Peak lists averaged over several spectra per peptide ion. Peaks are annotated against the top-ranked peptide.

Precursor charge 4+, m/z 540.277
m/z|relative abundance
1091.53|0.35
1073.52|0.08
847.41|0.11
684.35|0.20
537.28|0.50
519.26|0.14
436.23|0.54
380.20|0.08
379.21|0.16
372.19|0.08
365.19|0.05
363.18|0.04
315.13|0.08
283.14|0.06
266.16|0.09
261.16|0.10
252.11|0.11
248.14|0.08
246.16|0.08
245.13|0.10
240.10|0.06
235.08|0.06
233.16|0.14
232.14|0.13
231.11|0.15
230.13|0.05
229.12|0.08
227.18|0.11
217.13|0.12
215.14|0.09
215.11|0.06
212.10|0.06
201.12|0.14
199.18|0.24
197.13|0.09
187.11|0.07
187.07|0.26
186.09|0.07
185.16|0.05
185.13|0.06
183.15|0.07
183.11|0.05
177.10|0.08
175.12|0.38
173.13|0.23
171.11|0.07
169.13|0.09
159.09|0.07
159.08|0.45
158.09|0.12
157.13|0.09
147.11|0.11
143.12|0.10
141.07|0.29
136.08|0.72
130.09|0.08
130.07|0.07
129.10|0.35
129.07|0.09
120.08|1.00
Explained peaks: y1 at 175.12; y2 at 232.14; y3 at 379.21; y4 at 436.23; y5 at 537.28; y6 at 684.35; y7 at 847.41; y9 at 1091.53; b2 at 187.07; b3 at 315.13; y1-NH3 at 158.09; y2-NH3 at 215.11; y9-H2O at 1073.52; a2 at 159.08; internal LI-CO at 199.18; internal PF-CO at 217.13; internal LI at 227.18; internal FL-CO at 233.16; internal PF at 245.13; internal NH at 252.11; internal FL at 261.16; internal HK at 266.16; internal INH at 365.19; internal NHK at 380.20; imm(F) at 120.08; imm(Y) at 136.08
Best match: GEQFLINHKPFYFTGFGR (0.99)
Chemical formula: C104H144N26O25
Calculated mass: 2157.0796 Da
Share of listed intensity explained: 65%
Bonds covered: 10 of 17
Protein match: Beta-glucuronidase (uidA, P05804)

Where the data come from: This one is from Escherichia coli. The experiment used HCD for fragmentation.